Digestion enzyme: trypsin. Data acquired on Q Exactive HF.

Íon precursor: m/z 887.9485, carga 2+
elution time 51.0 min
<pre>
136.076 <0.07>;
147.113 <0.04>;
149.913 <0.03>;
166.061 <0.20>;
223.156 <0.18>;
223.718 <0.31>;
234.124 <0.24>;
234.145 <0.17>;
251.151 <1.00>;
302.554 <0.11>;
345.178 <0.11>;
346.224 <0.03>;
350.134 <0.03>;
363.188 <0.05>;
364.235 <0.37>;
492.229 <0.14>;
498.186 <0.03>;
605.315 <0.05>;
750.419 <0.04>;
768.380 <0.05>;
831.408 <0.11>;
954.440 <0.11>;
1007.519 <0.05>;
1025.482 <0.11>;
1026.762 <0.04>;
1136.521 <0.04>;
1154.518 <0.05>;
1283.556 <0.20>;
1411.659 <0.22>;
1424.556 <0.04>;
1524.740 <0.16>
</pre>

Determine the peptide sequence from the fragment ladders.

The 2+ precursor ion, m/z 887.9485, has neutral mass 1773.882 Da.

y series, C-terminal residue first, counted from water plus a proton (19.018):
y1 147.113: +128.095 = K
y2 234.145: +87.032 = S
y3 363.188: +129.043 = E
y4 492.229: +129.041 = E
y5 605.315: +113.086 = L/I
y6 768.380: +163.065 = Y
y(n) 954.440: +186.060 = possibly W, or A + D, or E + G (order not shown)
y(n) 1025.482: +71.042 = A
y(n) 1154.518: +129.036 = E
y(n) 1283.556: +129.038 = E
y(n) 1411.659: +128.103 = K
y(n) 1524.740: +113.081 = L/I
MH+ exceeds the last y ion by 250.15, corresponding to possibly H + L/I (order not shown)

The b-ion series, read from the N-terminus, with a start of 1.007 (one proton):
b2 251.151: +250.144 = possibly H + L/I (order not shown)
b3 364.235: +113.084 = L/I
b(n) 750.419: +386.184 = an unassigned stretch
b(n) 1007.519: +257.100 = possibly A + W, or C(+57.02) + P, or E + Q (order not shown)

Putting the steps together: <gap 250.144>LKEEA<gap 186.060>YLEESK. This is not a full sequence. Read L as L or I.

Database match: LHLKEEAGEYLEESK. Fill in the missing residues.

LH weighs 250.143, for the gap of 250.144.
GE weighs 186.064, for the gap of 186.060.
Whole peptide: calculated 1773.878 Da, measured 1773.882.

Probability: 0.99
Peak labels: 251.151 (b2+), 364.235 (b3+), 1411.659 (y12+), 1283.556 (y11+), 223.156 (a2+), 234.145 (y2+), 1524.740 (y13+), 492.229 (y4+), 345.178 (y3-H2O+), 954.440 (y8+), 1025.482 (y9+), 831.408 (y14++), 136.076 (immonium Y), 1154.518 (y10+), 1007.519 (b9+), 605.315 (y5+), 768.380 (y6+), 363.188 (y3+), 750.419 (b6+), 147.113 (y1+), 1136.521 (y10-H2O+), 346.224 (b3-H2O+), 350.134 (internal GEY)